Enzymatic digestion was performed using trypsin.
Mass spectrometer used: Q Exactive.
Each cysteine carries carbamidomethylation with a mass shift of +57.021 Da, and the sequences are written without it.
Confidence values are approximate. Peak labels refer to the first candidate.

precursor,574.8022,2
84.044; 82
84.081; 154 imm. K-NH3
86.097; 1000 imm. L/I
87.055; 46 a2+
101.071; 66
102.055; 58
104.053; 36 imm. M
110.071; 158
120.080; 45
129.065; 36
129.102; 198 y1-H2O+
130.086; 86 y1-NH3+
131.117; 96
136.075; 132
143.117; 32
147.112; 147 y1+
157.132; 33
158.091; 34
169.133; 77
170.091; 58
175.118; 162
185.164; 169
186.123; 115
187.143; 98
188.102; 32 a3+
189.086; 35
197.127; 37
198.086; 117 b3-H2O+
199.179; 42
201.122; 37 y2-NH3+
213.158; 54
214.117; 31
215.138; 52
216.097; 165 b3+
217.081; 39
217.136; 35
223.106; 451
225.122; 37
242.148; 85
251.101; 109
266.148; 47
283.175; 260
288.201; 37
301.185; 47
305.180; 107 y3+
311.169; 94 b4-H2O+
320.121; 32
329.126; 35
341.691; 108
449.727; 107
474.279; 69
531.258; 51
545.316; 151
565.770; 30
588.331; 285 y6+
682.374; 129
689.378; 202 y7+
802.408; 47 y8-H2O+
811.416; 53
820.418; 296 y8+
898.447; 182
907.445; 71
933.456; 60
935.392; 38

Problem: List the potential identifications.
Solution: GGTIMTPSVSAK (prob. 99%)
Apparently also in the isolation window: SYSEHAWIR/2 at m/z 574.78, with y1+ (175.118); b2+ (251.101); y2+ (288.201); y3+ (474.279); y4+ (545.316); y5+ (682.374); y6+ (811.416); y7+ (898.447)